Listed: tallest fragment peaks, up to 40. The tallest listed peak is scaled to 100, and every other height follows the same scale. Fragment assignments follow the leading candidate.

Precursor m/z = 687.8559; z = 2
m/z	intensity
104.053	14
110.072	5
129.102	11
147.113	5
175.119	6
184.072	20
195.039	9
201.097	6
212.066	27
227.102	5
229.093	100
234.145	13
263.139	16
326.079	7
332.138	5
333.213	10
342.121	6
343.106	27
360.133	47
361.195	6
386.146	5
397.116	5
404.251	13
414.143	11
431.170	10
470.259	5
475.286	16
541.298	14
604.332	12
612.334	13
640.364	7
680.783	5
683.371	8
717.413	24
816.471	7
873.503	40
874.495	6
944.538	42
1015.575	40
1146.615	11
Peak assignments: 147.113 is y1+; 234.145 is y2+; 333.213 is y3+; 404.251 is y4+; 475.286 is y5+; 604.332 is y6+; 717.413 is y7+; 873.503 is y9+; 944.538 is y10+; 1015.575 is y11+; 1146.615 is y12+; 229.093 is b2+; 360.133 is b3+; 431.170 is b4+; 129.102 is y1-H2O+; 212.066 is b2-NH3+; 342.121 is b3-H2O+; 343.106 is b3-NH3+; 414.143 is b4-NH3+; 201.097 is a2+; 332.138 is a3+; 104.053 is imm. M
Proposed peptide: NNMAAGVIEAAVSK (firm, 99%)
Modified residues: none
Calculated mass: 1373.6973 Da
Precursor mass error: -0.0 ppm
Intensity explained: 77%
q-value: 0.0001
Source protein: T-complex protein 1 subunit alpha (TGGT1_229990, A0A125YJ01)
Observed mass: 1373.697 Da

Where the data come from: Organism(s): Toxoplasma gondii GT1. Peptides were generated by digestion with trypsin. MS instrument: Q Exactive Plus.